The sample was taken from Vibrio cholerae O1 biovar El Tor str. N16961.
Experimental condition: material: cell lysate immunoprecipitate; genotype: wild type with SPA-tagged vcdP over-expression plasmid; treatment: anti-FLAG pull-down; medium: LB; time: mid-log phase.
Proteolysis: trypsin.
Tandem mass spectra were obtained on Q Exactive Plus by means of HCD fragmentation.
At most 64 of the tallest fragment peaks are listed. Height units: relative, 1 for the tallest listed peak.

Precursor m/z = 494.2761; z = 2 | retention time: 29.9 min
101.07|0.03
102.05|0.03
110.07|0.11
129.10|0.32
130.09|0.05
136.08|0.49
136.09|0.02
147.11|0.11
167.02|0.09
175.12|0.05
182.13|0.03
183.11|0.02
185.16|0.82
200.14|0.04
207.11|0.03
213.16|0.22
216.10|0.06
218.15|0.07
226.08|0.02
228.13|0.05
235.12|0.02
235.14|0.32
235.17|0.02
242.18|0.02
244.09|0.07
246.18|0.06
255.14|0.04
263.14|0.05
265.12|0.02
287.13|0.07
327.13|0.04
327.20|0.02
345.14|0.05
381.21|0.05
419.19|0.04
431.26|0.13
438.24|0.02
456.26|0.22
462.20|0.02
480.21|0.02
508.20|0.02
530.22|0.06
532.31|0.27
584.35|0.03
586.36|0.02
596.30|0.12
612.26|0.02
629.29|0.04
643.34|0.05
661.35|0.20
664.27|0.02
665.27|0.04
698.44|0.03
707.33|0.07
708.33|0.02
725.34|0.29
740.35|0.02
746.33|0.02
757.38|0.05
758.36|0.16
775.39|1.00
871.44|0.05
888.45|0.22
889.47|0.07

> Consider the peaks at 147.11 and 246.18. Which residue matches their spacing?
The match is valine (V): gap 99.07, residue mass 99.07.

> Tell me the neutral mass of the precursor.
It comes to 986.538 Da, via (m/z − 1.00728) × 2.

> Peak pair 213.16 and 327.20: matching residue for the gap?
Gap: 114.04 | Match: asparagine (N) | Residue mass: 114.04

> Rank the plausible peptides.
VLNETGQVK, 0.99

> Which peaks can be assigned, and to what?
147.11 y1, 246.18 y2, 431.26 y4, 532.31 y5, 661.35 y6, 775.39 y7, 213.16 b2, 327.20 b3, 129.10 y1-H2O, 130.09 y1-NH3, 643.34 y6-H2O, 757.38 y7-H2O, 758.36 y7-NH3, 871.44 y8-NH3, 596.30 b6-H2O, 725.34 b7-NH3, 185.16 a2, 200.14 int(LN-CO), 216.10 int(NE-CO), 226.08 int(NE-H2O), 228.13 int(LN), 244.09 int(NE), 287.13 int(TGQ), 327.13 int(NET-H2O), 345.14 int(NET), 101.07 Q immonium, 102.05 E immonium

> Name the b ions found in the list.
b2 and b3.

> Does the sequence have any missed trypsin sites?
No missed sites.